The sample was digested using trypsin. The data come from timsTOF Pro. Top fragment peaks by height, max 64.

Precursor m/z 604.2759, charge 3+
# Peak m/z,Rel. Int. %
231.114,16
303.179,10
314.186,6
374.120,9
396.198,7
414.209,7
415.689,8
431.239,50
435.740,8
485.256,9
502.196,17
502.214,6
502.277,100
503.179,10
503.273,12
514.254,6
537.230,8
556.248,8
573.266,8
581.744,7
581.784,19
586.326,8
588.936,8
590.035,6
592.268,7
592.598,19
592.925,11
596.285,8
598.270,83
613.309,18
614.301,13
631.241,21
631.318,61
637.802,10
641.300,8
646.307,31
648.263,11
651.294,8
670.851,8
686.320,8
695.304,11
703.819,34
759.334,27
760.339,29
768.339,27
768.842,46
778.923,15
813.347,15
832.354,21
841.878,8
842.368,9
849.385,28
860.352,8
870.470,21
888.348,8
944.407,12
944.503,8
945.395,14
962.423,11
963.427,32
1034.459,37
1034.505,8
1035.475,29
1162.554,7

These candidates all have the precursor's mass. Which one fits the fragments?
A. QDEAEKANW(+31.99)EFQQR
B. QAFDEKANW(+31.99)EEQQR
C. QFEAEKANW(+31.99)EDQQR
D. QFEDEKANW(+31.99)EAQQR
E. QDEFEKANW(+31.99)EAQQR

(D)
Matched b and y ions per candidate: 3 for A, 3 for B, 5 for C, 14 for D and 12 for E.

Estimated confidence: probable
Ion assignments: {"303.179": "y2", "374.120": "int EDE", "414.209": "y3-NH3", "415.689": "b7-H2O++", "431.239": "y3", "502.196": "b4-H2O", "502.214": "int EDEK", "502.277": "y4", "503.179": "b4-NH3", "573.266": "y9-NH3++", "581.744": "b9-H2O++", "581.784": "y9++", "598.270": "precursor-H2O+++", "613.309": "y5-H2O", "631.241": "b5-H2O", "631.318": "y5", "646.307": "y10++", "695.304": "y11-NH3++", "703.819": "y11++", "759.334": "b6-H2O", "768.339": "y12++", "768.842": "y12++ 13C", "832.354": "y6-NH3", "841.878": "y13++", "849.385": "y6", "944.407": "b8-H2O", "945.395": "b8-NH3", "962.423": "b8", "963.427": "y7", "1034.459": "y8", "1162.554": "y9"}